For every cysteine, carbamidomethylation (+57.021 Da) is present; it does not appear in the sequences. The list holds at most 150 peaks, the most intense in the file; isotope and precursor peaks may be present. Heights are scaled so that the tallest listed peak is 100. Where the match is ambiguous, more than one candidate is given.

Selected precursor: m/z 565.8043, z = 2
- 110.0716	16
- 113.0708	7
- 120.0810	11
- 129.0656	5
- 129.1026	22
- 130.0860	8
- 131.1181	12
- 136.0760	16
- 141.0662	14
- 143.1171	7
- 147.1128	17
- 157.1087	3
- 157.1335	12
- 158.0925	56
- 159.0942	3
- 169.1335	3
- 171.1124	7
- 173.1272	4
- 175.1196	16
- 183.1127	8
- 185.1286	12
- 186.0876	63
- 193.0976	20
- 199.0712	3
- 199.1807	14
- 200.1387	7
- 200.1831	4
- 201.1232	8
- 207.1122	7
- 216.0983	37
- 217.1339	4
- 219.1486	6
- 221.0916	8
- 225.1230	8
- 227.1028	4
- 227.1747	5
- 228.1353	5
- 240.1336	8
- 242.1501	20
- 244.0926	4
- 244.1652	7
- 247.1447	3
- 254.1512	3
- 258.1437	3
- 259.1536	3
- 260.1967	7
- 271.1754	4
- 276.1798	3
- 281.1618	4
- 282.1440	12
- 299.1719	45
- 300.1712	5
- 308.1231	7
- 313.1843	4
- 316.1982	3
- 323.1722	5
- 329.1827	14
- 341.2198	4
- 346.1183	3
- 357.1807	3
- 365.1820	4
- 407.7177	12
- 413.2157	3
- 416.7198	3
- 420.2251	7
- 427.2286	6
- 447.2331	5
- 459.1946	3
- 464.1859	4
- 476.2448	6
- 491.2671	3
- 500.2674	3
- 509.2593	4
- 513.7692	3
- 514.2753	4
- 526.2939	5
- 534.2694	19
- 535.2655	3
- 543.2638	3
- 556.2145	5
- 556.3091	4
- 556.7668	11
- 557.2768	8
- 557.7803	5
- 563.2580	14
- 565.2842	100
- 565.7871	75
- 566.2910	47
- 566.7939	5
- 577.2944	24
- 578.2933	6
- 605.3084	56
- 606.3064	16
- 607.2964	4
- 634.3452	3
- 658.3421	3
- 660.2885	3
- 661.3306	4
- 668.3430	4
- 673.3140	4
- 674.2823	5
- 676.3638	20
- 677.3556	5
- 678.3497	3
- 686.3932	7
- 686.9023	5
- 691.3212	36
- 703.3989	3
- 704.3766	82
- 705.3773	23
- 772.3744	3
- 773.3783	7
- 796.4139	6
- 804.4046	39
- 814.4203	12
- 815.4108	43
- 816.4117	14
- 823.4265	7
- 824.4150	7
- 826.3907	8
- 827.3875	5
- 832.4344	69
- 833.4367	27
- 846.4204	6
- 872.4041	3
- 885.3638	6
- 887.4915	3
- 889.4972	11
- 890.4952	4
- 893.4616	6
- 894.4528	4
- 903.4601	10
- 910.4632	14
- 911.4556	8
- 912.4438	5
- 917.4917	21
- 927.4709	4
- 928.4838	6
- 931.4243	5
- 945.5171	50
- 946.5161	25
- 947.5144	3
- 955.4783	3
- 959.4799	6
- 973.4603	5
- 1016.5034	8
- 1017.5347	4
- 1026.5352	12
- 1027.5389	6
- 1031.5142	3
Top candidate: NALQVANCLK
Match probability: 99%
Competing matches: none
Chemical formula: C47H83N15O15S
Calculated mass: 1129.5914 Da
Error: +2.4 ppm
Bond coverage: 8 of 9
Source protein: Interferon-induced very large GTPase 1 (Gvin1, Q80SU7)
Stretches of unproven order: N1-A2
Assigned peaks: 147.1128 y1 | 260.1967 y2 | 420.2251 y3 | 534.2694 y4 | 605.3084 y5 | 704.3766 y6 | 832.4344 y7 | 416.7198 y7^2+ | 945.5171 y8 | 186.0876 b2 | 299.1719 b3 | 427.2286 b4 | 526.2939 b5 | 129.1026 y1-18 | 130.0860 y1-17 | 815.4108 y7-17 | 928.4838 y8-17 | 500.2674 y9-17^2+ | 281.1618 b3-18 | 282.1440 b3-17 | 158.0925 a2 | 271.1754 a3 | 143.1171 internal VA-28 | 157.1335 internal AL-28 | 171.1124 internal VA | 185.1286 internal AL | 200.1387 internal QV-28 | 228.1353 internal QV | 242.1501 internal LQ | 313.1843 internal ALQ | 341.2198 internal LQV | 346.1183 internal ANC | 413.2157 internal QVAN | 159.0942 a2 isotope | 606.3064 y5 isotope | 705.3773 y6 isotope | 816.4117 y7-17 isotope | 833.4367 y7 isotope | 946.5161 y8 isotope | 947.5144 y8 2nd isotope
Another precursor seems to contribute: TNLLQVCER (2+), giving 175.1196 y1 | 216.0983 b2 | 329.1827 b3 | 563.2580 y4 | 691.3212 y5 | 804.4046 y6 | 917.4917 y7

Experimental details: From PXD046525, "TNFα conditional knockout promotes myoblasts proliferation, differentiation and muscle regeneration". The specimen is from Mus musculus. Proteolysis: trypsin. The spectra come from Orbitrap Exploris 480, and fragmentation was by HCD.